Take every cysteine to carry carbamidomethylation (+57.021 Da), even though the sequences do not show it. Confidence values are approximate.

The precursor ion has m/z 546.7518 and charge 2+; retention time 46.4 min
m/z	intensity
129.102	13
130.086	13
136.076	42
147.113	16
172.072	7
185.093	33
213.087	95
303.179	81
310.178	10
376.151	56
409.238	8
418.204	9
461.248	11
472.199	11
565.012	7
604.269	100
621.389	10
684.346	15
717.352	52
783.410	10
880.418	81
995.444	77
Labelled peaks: [(303.179, "y2"), (418.204, "y3"), (604.269, "y5"), (717.352, "y6"), (880.418, "y7"), (995.444, "y8"), (213.087, "b2"), (376.151, "b3"), (185.093, "a2"), (136.076, "immonium Y")]
Call: PDYLGEDQR
Probability correct: 0.99
Modified residues: none; Molecular formula: C46H69N13O18; Matched intensity: 83%; Bonds covered: 6 of 8; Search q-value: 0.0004; Protein match: 26S proteasome regulatory subunit 7 (BV898_09291, A0A1W0WN21); Location: 2-10; Organism: Hypsibius exemplaris; Measured neutral mass: 1091.489 Da

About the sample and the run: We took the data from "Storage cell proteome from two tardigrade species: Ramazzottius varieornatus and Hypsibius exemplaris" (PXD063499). Species listed for the study: Ramazzottius varieornatus and Hypsibius exemplaris. Experimental condition: material: storage cells; treatment: starved 48 h. The proteins had been digested by trypsin. The mass spectrometer used was Orbitrap Exploris 480, with HCD as the fragmentation method.